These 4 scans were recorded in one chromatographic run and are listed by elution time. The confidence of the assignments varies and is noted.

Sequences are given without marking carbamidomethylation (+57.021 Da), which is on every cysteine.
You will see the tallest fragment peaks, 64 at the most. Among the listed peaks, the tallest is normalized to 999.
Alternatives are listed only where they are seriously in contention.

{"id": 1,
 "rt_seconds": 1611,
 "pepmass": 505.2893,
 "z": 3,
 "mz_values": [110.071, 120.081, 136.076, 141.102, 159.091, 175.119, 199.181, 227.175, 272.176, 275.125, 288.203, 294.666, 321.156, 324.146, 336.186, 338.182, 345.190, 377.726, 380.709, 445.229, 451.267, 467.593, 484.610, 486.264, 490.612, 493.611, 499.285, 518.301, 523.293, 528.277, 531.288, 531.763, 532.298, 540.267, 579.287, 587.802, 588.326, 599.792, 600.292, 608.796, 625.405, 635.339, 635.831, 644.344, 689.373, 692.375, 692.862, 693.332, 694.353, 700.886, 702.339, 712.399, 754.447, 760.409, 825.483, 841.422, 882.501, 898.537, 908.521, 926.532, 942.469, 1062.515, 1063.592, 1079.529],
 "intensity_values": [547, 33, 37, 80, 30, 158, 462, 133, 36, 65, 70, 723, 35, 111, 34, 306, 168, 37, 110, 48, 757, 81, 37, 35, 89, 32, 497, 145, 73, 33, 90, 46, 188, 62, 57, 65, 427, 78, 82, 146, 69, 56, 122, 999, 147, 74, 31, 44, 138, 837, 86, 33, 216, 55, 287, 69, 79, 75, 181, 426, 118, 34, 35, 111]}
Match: LLLREEATHIYR
Certainty: secure, 99%
Alternative assignments: nothing close
Intensity explained: 81% | Taxon: Homo sapiens | Precursor neutral mass: 1512.846 Da
Labelled peaks:
175.119 → y1
338.182 → y2
451.267 → y3
588.326 → y4
294.666 → y4²⁺
689.373 → y5
345.190 → y5²⁺
760.409 → y6
380.709 → y6²⁺
445.229 → y7²⁺
587.802 → y9²⁺
644.344 → y10²⁺
700.886 → y11²⁺
467.593 → y11³⁺
227.175 → b2
625.405 → b5
754.447 → b6
377.726 → b6²⁺
825.483 → b7
926.532 → b8
1063.592 → b9
532.298 → b9²⁺
321.156 → y2-NH3
336.186 → y5-H2O²⁺
579.287 → y9-NH3²⁺
635.339 → y10-H2O²⁺
635.831 → y10-NH3²⁺
692.375 → y11-NH3²⁺
908.521 → b8-H2O
523.293 → b9-H2O²⁺
199.181 → a2
898.537 → a8
499.285 → precursor-H2O³⁺
528.277 → internal-LREE
110.071 → imm. H
136.076 → imm. Y

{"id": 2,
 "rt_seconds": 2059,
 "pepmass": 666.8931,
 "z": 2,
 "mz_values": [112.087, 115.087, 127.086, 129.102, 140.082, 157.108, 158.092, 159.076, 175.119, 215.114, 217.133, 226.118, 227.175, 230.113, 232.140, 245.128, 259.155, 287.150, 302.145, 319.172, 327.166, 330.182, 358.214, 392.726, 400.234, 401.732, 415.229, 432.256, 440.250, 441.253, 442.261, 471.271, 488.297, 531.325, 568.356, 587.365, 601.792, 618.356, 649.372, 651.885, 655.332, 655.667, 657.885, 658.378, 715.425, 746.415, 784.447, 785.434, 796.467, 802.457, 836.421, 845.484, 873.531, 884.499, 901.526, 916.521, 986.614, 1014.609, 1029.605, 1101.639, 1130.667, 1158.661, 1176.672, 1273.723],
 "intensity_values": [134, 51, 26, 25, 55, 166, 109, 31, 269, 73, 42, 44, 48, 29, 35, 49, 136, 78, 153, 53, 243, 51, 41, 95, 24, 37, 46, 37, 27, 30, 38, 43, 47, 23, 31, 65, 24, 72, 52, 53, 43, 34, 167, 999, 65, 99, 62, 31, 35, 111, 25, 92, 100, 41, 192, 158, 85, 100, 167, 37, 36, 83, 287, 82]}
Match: RFLAVQSVISGR
Certainty: secure, 99%
Alternative assignments: nothing close
Intensity explained: 78% | Taxon: Homo sapiens | Precursor neutral mass: 1331.772 Da
Labelled peaks:
175.119 → y1
232.140 → y2
319.172 → y3
432.256 → y4
531.325 → y5
618.356 → y6
746.415 → y7
845.484 → y8
916.521 → y9
1029.605 → y10
1176.672 → y11
488.297 → b4
587.365 → b5
715.425 → b6
358.214 → b6²⁺
802.457 → b7
401.732 → b7²⁺
901.526 → b8
1014.609 → b9
1101.639 → b10
1158.661 → b11
157.108 → y1-H2O
158.092 → y1-NH3
215.114 → y2-NH3
302.145 → y3-NH3
415.229 → y4-NH3
287.150 → b2-NH3
400.234 → b3-NH3
471.271 → b4-NH3
784.447 → b7-H2O
785.434 → b7-NH3
392.726 → b7-H2O²⁺
884.499 → b8-NH3
442.261 → b8-H2O²⁺
873.531 → a8
986.614 → a9
1130.667 → a11
657.885 → precursor-H2O²⁺
658.378 → precursor-NH3²⁺
112.087 → imm. R-NH3

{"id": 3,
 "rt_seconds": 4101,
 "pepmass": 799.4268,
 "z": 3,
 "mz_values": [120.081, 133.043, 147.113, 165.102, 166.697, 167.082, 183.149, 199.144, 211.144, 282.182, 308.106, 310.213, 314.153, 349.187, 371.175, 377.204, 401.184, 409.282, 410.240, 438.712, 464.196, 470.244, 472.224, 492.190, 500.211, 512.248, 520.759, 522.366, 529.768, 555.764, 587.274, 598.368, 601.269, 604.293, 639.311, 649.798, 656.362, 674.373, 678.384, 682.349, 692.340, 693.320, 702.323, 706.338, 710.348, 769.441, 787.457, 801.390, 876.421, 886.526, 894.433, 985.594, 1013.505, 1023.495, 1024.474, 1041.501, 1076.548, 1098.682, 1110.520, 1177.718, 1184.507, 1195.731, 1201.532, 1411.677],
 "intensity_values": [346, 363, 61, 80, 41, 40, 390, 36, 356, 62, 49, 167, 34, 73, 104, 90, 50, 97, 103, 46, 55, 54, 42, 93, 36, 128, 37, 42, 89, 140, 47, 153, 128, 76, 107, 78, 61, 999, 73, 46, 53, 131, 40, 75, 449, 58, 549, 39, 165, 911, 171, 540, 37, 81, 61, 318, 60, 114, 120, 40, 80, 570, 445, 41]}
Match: PIAQN[+0.9840]NAPSFCPLVVLPSLTEK
Certainty: uncertain, 55%
Alternative assignments: PIAQNN[+0.9840]APSFCPLVVLPSLTEK, uncertain, 40%
Taxon: Homo sapiens | Precursor neutral mass: 2395.259 Da
Labelled peaks for the leading candidate:
147.113 → y1
377.204 → y3
674.373 → y6
787.457 → y7
886.526 → y8
985.594 → y9
1098.682 → y10
1195.731 → y11
598.368 → y11²⁺
678.384 → y12²⁺
211.144 → b2
282.182 → b3
410.240 → b4
639.311 → b6
710.348 → b7
894.433 → b9
1041.501 → b10
1201.532 → b11
1411.677 → b13
656.362 → y6-H2O
769.441 → y7-H2O
1177.718 → y11-H2O
692.340 → b7-H2O
693.320 → b7-NH3
876.421 → b9-H2O
1023.495 → b10-H2O
1024.474 → b10-NH3
1184.507 → b11-NH3
183.149 → a2
682.349 → a7
1013.505 → a10
199.144 → internal-VV
308.106 → internal-FC
310.213 → internal-PLV
371.175 → internal-CPL
409.282 → internal-PLVV
470.244 → internal-CPLV
492.190 → internal-PSFC
522.366 → internal-PLVVL
120.081 → imm. F
133.043 → imm. C(cam)

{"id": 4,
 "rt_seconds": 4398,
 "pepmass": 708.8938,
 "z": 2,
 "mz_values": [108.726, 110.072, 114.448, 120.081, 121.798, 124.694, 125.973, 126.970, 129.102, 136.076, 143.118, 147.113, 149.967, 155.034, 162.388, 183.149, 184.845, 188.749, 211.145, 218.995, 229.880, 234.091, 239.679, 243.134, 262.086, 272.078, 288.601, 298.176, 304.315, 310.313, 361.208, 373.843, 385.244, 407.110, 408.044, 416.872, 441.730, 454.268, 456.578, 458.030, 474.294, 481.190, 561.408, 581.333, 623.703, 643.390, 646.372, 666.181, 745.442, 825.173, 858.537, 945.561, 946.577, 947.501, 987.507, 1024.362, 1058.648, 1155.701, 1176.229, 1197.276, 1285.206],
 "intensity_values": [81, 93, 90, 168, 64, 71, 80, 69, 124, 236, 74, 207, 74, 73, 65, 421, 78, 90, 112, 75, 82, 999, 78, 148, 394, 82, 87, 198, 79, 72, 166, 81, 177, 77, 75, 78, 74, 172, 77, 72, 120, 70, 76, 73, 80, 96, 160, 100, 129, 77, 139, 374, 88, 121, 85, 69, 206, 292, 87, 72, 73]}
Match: [+43.0058]-MSPLSIVTALVDK
Certainty: secure, 99%
Alternative assignments: nothing close
Intensity explained: 45% | Taxon: Homo sapiens | Precursor neutral mass: 1415.773 Da
Labelled peaks:
147.113 → y1
361.208 → y3
474.294 → y4
646.372 → y6
745.442 → y7
858.537 → y8
945.561 → y9
1058.648 → y10
1155.701 → y11
262.086 → b2
129.102 → y1-H2O
234.091 → a2
298.176 → internal-SPL
385.244 → internal-IVTA

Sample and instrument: The sample was prepared from Homo sapiens. Sample details: clinical group: histologically normal; time: adult; material: heart; extract: SDS-PAGE gel protein fractionation; method: gel fractionation, LTQ Orbitrap Velos; fraction: 13. The digest was prepared with trypsin. Fragmentation: HCD.